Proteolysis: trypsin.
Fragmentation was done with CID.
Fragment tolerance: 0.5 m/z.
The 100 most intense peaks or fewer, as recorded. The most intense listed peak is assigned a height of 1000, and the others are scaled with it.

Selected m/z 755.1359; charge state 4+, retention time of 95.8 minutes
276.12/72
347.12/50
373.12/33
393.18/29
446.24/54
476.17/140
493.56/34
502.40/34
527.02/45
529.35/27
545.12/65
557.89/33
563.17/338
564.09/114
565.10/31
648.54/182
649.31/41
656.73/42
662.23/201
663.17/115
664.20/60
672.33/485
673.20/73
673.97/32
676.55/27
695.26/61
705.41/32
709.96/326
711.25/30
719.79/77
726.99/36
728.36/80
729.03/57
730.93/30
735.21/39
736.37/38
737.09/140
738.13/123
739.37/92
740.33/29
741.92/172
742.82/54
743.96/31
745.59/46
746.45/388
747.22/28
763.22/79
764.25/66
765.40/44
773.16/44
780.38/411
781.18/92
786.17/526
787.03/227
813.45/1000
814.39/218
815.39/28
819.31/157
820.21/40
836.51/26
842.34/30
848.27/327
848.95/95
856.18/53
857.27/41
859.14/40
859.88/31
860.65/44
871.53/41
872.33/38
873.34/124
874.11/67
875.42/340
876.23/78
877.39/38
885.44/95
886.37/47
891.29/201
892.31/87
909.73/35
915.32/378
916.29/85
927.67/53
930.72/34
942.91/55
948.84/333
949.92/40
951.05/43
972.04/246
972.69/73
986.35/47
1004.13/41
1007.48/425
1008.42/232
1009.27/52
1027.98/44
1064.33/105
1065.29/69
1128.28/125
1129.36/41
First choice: DVGDVDFNKHEAELFLIAIQTVSEATR
Assignment confidence: 0.99
Modified residues: none; Chemical formula: C133H209N35O45; Theoretical neutral mass: 3016.5142 Da; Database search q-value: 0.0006; Observed mass: 3016.514 Da; Order not shown by the fragments: D1-L16, T26-R27
Peak assignments: 276.12: y2, 347.12: y3, 476.17: y4, 563.17: y5, 564.09: y5 isotope, 648.54: b17 3+, 662.23: y6, 663.17: y6 isotope, 672.33: b18 3+, 709.96: b19 3+, 763.22: y7, 786.17: b21 3+, 819.31: b22 3+, 848.27: b23 3+, 873.34: y8-H2O, 891.29: y8, 892.31: y8 isotope, 915.32: b16 2+, 972.04: b17 2+, 1007.48: b18 2+, 1064.33: b19 2+, 1128.28: b20 2+